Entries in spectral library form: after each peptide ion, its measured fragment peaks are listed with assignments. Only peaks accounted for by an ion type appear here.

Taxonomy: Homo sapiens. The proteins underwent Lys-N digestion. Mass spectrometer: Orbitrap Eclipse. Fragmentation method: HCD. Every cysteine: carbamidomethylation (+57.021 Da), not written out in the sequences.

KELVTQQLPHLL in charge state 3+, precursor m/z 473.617
- 207.12/11 <internal PH-CO>
- 212.10/13 <internal TQ-H2O>
- 223.16/8 <internal HL-CO>
- 230.11/19 <internal TQ>
- 235.12/100 <internal PH>
- 240.13/14 <b2-H2O>
- 241.12/6 <b2-NH3>
- 251.15/22 <internal HL>
- 258.14/14 <b2>
- 277.17/14 <b5-H2O++>
- 341.20/9 <b6-H2O++>
- 348.20/32 <internal LPH>
- 371.23/40 <b3>
- 382.25/33 <y3>
- 452.29/7 <b4-H2O>
- 453.27/8 <b4-NH3>
- 461.29/14 <y4-H2O>
- 470.30/65 <b4>
- 479.30/100 <y4>
- 553.33/30 <b5-H2O>
- 571.34/20 <b5>
- 592.38/24 <y5>
- 699.40/21 <b6>
- 703.42/20 <y6-NH3>
- 720.43/13 <y6>
- 810.44/10 <b7-NH3>
- 827.46/16 <b7>
- 831.47/12 <y7-NH3>
Estimated confidence: almost certain

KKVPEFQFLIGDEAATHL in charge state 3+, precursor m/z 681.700
- 120.08/56 <imm F>
- 129.10/100 <b2++>
- 171.11/7 <internal IG>
- 199.11/9 <internal PE-CO>
- 227.10/15 <internal PE>
- 269.16/27 <y2>
- 356.27/10 <b3>
- 370.21/10 <y3>
- 441.24/10 <y4>
- 502.78/19 <b8++>
- 550.81/7 <b9-NH3++>
- 559.32/10 <b9++>
- 623.31/7 <y6-H2O>
- 641.33/8 <y6>
- 649.30/7 <internal PEFQF>
- 675.71/13 <precursor-H2O+++>
- 756.35/11 <y7>
- 757.39/35 <b13-H2O++>
- 757.91/16 <b13-NH3++>
- 795.37/13 <y8-H2O>
- 813.37/66 <y8>
- 857.49/11 <b7>
- 926.46/35 <y9>
- 1004.55/18 <b8>
- 1039.55/12 <y10>
- 1117.63/15 <b9>
Estimated confidence: almost certain

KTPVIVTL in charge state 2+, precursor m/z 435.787
- 132.10/58 <y1>
- 169.13/9 <internal PV-CO>
- 197.13/33 <internal PV>
- 201.12/19 <internal VT>
- 212.14/8 <b2-H2O>
- 215.14/12 <y2-H2O>
- 230.15/11 <b2>
- 233.15/100 <y2>
- 310.21/47 <internal PVI>
- 409.28/25 <internal PVIV>
- 411.26/10 <internal TPVI>
- 426.27/17 <b4>
- 510.33/15 <internal PVIVT>
- 511.36/9 <a5>
- 521.35/16 <b5-H2O>
- 539.35/35 <b5>
- 620.41/18 <b6-H2O>
- 638.42/35 <b6>
- 721.46/13 <b7-H2O>
Estimated confidence: almost certain